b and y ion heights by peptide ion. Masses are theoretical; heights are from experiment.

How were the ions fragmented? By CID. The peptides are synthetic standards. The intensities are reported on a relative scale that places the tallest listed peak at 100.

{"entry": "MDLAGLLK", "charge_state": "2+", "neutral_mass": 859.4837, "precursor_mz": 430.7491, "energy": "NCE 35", "peaks": [[147.113,5,"y1"],[247.075,50,"b2"],[260.197,9,"y2"],[360.159,20,"b3"],[373.281,2,"y3"],[501.340,40,"y5"],[601.301,5,"b6"],[614.424,100,"y6"],[714.385,6,"b7"],[729.451,84,"y7"]]}

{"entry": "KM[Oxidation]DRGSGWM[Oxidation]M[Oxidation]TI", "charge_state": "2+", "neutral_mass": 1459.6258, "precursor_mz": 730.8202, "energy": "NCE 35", "peaks": [[391.165,7,"b3"],[527.220,4,"y4"],[614.749,7,"b10^2+"],[665.273,18,"b11^2+"],[666.773,100,"y11^2+"],[713.300,29,"y5"],[934.420,4,"b8"],[1070.476,4,"y9"],[1081.455,4,"b9"],[1185.503,7,"y10"]]}

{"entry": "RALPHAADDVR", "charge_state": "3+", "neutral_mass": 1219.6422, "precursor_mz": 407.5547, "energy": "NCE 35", "peaks": [[274.187,52,"y2"],[288.174,18,"b5^2+"],[323.693,11,"b6^2+"],[341.230,4,"b3"],[359.211,3,"b7^2+"],[389.214,1,"y3"],[416.725,2,"b8^2+"],[438.282,6,"b4"],[440.717,2,"y8^2+"],[474.238,100,"b9^2+"],[504.241,2,"y4"],[575.278,9,"y5"],[646.315,9,"y6"]]}

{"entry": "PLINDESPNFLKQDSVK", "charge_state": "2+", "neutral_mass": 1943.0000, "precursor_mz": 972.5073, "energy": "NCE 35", "peaks": [[324.228,6,"b3"],[333.213,15,"y3"],[438.271,12,"b4"],[448.240,9,"y4"],[553.298,42,"b5"],[576.299,22,"y5"],[588.325,2,"y10^2+"],[631.841,4,"y11^2+"],[682.341,15,"b6"],[684.862,4,"b12^2+"],[696.362,10,"y12^2+"],[704.394,41,"y6"],[748.891,1,"b13^2+"],[753.875,7,"y13^2+"],[769.373,33,"b7"],[806.404,9,"b14^2+"],[810.897,26,"y14^2+"],[817.478,28,"y7"],[849.920,2,"b15^2+"],[866.425,2,"b8"],[867.439,60,"y15^2+"],[899.455,10,"b16^2+"],[923.981,10,"y16^2+"],[964.546,84,"y8"],[980.468,2,"b9"],[1078.589,6,"y9"],[1127.537,11,"b10"],[1175.642,100,"y10"],[1240.621,12,"b11"],[1262.674,73,"y11"],[1368.716,14,"b12"],[1391.717,48,"y12"],[1496.774,9,"b13"],[1506.743,16,"y13"],[1611.801,28,"b14"],[1620.786,21,"y14"],[1698.833,4,"b15"],[1733.870,2,"y15"],[1797.902,5,"b16"]]}

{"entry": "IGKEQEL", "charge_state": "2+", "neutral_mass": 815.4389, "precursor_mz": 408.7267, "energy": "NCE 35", "peaks": [[132.102,15,"y1"],[171.113,8,"b2"],[261.145,5,"y2"],[278.658,2,"b5^2+"],[299.208,3,"b3"],[343.179,39,"b6^2+"],[352.185,11,"y6^2+"],[389.203,3,"y3"],[428.250,8,"b4"],[518.246,2,"y4"],[556.309,22,"b5"],[646.341,24,"y5"],[685.352,59,"b6"],[703.362,100,"y6"]]}

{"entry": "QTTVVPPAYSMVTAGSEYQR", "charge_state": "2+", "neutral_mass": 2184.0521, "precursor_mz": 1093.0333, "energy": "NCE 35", "peaks": [[430.230,3,"b4"],[466.241,2,"y3"],[529.298,16,"b5"],[682.315,2,"y5"],[739.337,10,"y6"],[794.441,2,"b8"],[810.374,6,"y7"],[828.888,73,"y15^2+"],[878.422,6,"y16^2+"],[911.422,10,"y8"],[957.504,4,"b9"],[978.480,4,"y18^2+"],[1010.490,3,"y9"],[1029.004,3,"y19^2+"],[1141.531,2,"y10"],[1228.563,6,"y11"],[1274.645,4,"b12"],[1391.626,4,"y12"],[1446.730,3,"b14"],[1559.716,3,"y14"],[1656.769,100,"y15"],[1755.837,6,"y16"]]}

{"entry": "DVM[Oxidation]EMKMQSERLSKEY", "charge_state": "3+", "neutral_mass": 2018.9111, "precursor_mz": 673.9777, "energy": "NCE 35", "peaks": [[215.103,5,"b2"],[362.138,5,"b3"],[398.222,7,"y6^2+"],[439.219,2,"y3"],[462.743,2,"y7^2+"],[491.181,7,"b4"],[506.259,5,"y8^2+"],[526.251,5,"y4"],[570.288,5,"y9^2+"],[622.221,5,"b5"],[635.808,100,"y10^2+"],[639.335,14,"y5"],[691.299,7,"b11^2+"],[699.856,14,"y11^2+"],[747.841,14,"b12^2+"],[765.376,42,"y12^2+"],[791.357,12,"b13^2+"],[795.436,12,"y6"],[829.897,51,"y13^2+"],[855.405,67,"b14^2+"],[881.357,5,"b7"],[903.415,70,"y14^2+"],[919.926,28,"b15^2+"],[1011.511,7,"y8"]]}

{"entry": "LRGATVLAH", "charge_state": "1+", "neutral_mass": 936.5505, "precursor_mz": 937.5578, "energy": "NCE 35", "peaks": [[270.192,2,"b2"],[327.214,2,"b3"],[340.198,5,"y3"],[398.251,4,"b4"],[439.266,4,"y4"],[499.299,6,"b5"],[540.314,5,"y5"],[598.367,14,"b6"],[611.351,4,"y6"],[668.373,38,"y7"],[711.451,40,"b7"],[782.488,100,"b8"],[824.474,11,"y8"]]}

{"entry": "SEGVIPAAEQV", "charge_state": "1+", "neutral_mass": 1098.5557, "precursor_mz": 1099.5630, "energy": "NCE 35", "peaks": [[446.225,2,"y4"],[486.256,1,"b5"],[614.314,100,"y6"],[654.346,5,"b7"],[725.383,10,"b8"],[727.398,15,"y7"],[826.467,1,"y8"],[854.425,16,"b9"],[883.488,11,"y9"],[982.484,64,"b10"]]}